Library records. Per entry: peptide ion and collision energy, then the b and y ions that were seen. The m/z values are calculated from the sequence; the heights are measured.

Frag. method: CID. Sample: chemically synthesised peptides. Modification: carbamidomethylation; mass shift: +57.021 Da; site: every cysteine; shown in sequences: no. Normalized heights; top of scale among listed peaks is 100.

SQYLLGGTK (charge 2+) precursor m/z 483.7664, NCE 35
181.605 5 y4++
216.098 33 b2
305.182 2 y3
362.203 13 y4
379.161 12 b3
440.250 2 y8++
475.287 42 y5
492.245 3 b4
588.372 22 y6
605.329 6 b5
662.351 1 b6
751.435 100 y7
820.420 2 b8

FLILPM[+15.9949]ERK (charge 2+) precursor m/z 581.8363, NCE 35
261.160 40 b2
303.214 7 y2
338.676 11 y5++
374.244 43 b3
395.218 9 y6++
432.257 1 y3
451.760 40 y7++
487.328 10 b4
508.302 7 y8++
508.784 4 b8++
676.345 100 y5
789.429 47 y6
860.459 4 b7
902.513 30 y7
1016.560 3 b8

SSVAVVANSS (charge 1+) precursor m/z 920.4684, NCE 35
345.177 1 b4
444.245 10 b5
477.230 8 y5
543.314 28 b6
576.299 4 y6
614.351 30 b7
647.336 8 y7
728.394 28 b8
746.404 10 y8
815.426 100 b9
833.436 2 y9

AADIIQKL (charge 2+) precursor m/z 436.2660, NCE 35
132.102 9 y1
143.081 16 b2
258.108 36 b3
260.197 33 y2
365.229 6 y6++
370.719 66 b7++
371.193 83 b4
388.255 38 y3
400.747 4 y7++
484.277 39 b5
501.340 100 y4
612.335 36 b6
614.424 26 y5
729.451 87 y6
740.430 57 b7
800.488 3 y7

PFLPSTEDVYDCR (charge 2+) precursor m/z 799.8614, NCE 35
245.128 11 b2
335.150 14 y2
358.213 16 b3
450.177 2 y3
613.240 6 y4
621.259 16 y10++
643.345 1 b6
677.801 28 y11++
712.308 6 y5
772.388 2 b7
827.335 6 y6
887.415 4 b8
956.378 5 y7
986.483 2 b9
1057.426 4 y8
1144.458 5 y9
1149.546 1 b10
1241.510 100 y10
1264.573 11 b11
1354.594 9 y11

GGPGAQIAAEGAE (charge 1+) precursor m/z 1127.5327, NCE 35
581.304 14 b7
652.341 7 b8
660.320 8 y7
723.378 22 b9
852.421 78 b10
909.442 14 b11
980.480 100 b12
1013.490 41 y11

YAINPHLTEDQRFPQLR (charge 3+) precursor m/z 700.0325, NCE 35
235.108 8 b2
348.192 4 b3
455.743 1 b8++
462.235 5 b4
472.775 89 y7++
513.314 2 y4
530.288 4 y8++
594.810 1 y9++
645.333 18 y10++
660.383 2 y5
770.405 10 y12++
809.430 4 b7
818.931 100 y13++
875.953 42 y14++
932.495 22 y15++
944.542 4 y7
962.489 1 b16++
968.013 3 y16++
1039.521 2 b9
1154.548 20 b10

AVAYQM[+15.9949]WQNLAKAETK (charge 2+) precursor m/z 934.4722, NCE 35
377.203 11 y3
448.240 33 y4
576.335 33 y5
647.372 33 y6
732.369 22 y12++
760.456 11 y7
813.901 78 y13++
849.419 100 y14++
861.419 11 b15++
866.387 11 b7
874.499 44 y8
1002.558 33 y9
1188.637 44 y10
1221.572 22 b10
1292.609 33 b11
1335.673 22 y11
1463.731 11 y12
1491.741 22 b13
1620.784 44 b14

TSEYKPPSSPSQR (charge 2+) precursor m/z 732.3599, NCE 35
318.130 5 b3
379.693 2 y7++
428.220 7 y8++
481.193 10 b4
487.262 2 y4
492.267 4 y9++
573.799 5 y10++
574.294 4 y5
609.288 4 b5
638.320 2 y11++
661.326 2 y6
706.341 3 b6
758.379 6 y7
855.432 100 y8
977.457 2 b9
983.527 3 y9